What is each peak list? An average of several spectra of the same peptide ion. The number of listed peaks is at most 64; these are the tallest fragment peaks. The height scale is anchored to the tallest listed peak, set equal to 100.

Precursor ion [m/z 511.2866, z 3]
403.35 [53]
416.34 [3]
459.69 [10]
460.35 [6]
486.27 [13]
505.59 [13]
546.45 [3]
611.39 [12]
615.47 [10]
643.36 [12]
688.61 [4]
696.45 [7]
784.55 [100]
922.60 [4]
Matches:
#1 RVSGNPHGLTPLQR, 99%
Mods: none | Monoisotopic mass: 1530.8379 Da | Intensity explained: 87%
Assigned peaks:
m/z 403.35: b8++
m/z 416.34: y3
m/z 459.69: b9++ or y13+++
m/z 486.27: a5
m/z 505.59: precursor-H2O+++
m/z 611.39: b6
m/z 615.47: b12++
m/z 688.61: y13++
m/z 784.55: y7

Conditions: The specimen is from Zea mays. Fragmentation technique: HCD. Low-resolution MS/MS; allow 0.5 m/z on fragment masses.